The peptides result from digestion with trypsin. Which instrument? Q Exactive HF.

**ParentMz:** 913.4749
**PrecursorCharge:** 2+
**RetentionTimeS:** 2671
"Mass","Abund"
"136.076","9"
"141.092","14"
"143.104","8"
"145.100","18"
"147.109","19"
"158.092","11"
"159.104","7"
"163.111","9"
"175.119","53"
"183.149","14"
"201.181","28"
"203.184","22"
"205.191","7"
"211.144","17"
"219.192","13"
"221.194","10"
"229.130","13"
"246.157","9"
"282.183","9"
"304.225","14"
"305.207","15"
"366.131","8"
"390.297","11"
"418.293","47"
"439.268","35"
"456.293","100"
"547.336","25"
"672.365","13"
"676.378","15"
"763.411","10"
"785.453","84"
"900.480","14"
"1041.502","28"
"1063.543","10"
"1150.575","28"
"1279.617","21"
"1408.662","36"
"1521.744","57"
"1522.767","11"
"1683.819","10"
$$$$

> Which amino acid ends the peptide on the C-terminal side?
That is arginine (R).

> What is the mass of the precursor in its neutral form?
Multiplying (m/z − 1.00728) by 2 gives a neutral mass of 1824.935 Da.

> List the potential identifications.
(+304.21)-LEESYDLSEPLAR
Reliability: 99%
Other candidates: none found

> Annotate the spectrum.
m/z 136.076: immonium Y
m/z 158.092: y1-NH3
m/z 175.119: y1
m/z 183.149: int PL-CO
m/z 211.144: int PL
m/z 229.130: y2-NH3
m/z 246.157: y2
m/z 282.183: int PLA
m/z 366.131: int SYD
m/z 418.293: b1
m/z 439.268: y4-NH3
m/z 456.293: y4
m/z 547.336: b2
m/z 672.365: y6
m/z 676.378: b3
m/z 763.411: b4
m/z 785.453: y7
m/z 900.480: y8
m/z 1041.502: b6
m/z 1063.543: y9
m/z 1150.575: y10
m/z 1279.617: y11
m/z 1408.662: y12

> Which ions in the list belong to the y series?
y1, y2, y4, y6, y7, y8, y9, y10, y11 and y12.

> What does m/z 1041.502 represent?
The annotation at m/z 1041.502 is b6, which stands for the first 6 residues (LEESYD), charge 1+.

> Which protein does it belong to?
Serpin family B member 1 (SERPINB1, A0A452F548), residues 290 to 302; number of other genes with the same peptide: 1.